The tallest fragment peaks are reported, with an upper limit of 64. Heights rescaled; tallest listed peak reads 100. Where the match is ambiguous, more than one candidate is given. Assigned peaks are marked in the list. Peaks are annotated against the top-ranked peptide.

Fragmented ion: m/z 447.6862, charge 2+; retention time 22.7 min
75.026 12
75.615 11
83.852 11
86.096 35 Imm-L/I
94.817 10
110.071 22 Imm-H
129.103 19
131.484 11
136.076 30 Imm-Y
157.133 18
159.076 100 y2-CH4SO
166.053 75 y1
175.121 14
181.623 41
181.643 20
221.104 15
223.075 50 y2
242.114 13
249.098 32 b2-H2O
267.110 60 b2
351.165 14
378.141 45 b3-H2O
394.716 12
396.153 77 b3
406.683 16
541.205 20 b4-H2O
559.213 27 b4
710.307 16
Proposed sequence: EHEYIGM(+15.99)
How sure: 99%
Modified residues: oxidation on M7
Elemental formula: C38H55N9O14S
Precursor mass error: -1.2 ppm
Share of listed intensity explained: 69%
Bonds covered: 5 of 6
Taxon: Arabidopsis thaliana
Specificity: one end was not made by the enzyme
Residues whose order the peaks leave open: E1-H2

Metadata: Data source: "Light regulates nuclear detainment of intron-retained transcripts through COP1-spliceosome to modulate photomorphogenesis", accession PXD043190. Taxonomy: Arabidopsis thaliana. Sample conditions: genotype: DCS1 overexpression (YFP tag); treatment: immunoprecipitation bait DCS1 (YFP tag). Digest: trypsin. Which instrument and fragmentation? Orbitrap Fusion and HCD.